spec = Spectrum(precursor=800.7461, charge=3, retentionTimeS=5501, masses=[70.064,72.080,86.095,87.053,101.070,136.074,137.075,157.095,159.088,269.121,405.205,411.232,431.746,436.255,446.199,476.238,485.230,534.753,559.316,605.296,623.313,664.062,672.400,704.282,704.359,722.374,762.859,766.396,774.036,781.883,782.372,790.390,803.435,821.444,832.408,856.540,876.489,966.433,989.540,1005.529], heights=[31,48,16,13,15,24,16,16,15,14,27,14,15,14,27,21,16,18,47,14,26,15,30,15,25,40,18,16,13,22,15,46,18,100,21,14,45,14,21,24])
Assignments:
ion	m/z
immonium P	70.064
immonium V	72.080
immonium L/I	86.095
immonium Y	136.074
GV internal	157.095
b8++	411.232
PAYN internal	446.199
y5	559.316
b6-H2O	605.296
b6	623.313
y6	672.400
PAYNEE internal	704.282
b7-H2O	704.359
b7	722.374
b14++	762.859
y14-NH3++	781.883
b15-H2O++	782.372
y14++	790.390
b8-H2O	803.435
b8	821.444
y8	876.489
b10	989.540
y9	1005.529
Ranking:
  EHSIGVVVPAYNEEGFIGDVIR (good)
Molecular formula: C108H166N28O34
Explained intensity: 71%
Bond coverage: 8 of 21
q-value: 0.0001
Organism: Haloferax mediterranei
Measured neutral mass: 2399.216 Da
Order not shown by the fragments: E1-V6, P9-A10, Y11-E13, G15-F16, G18-R22

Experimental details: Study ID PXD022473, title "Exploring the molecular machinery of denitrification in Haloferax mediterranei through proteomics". This sample is of Haloferax mediterranei ATCC 33500 origin. Experimental condition: strain: R-4 (ATCC 33500); material: membrane fraction (detergent micelles); genotype: wild type; treatment: anaerobic with 50 mM nitrate (denitrifying); time: 6 days anaerobic incubation; medium: 20% salt water with 0.5% yeast extract; extract: Triton X-100 solubilised membrane proteins; method: reversed-phase peptide LC, positive ESI QTOF, Auto MS/MS. Proteins were cut into peptides with trypsin. Acquired with CID fragmentation.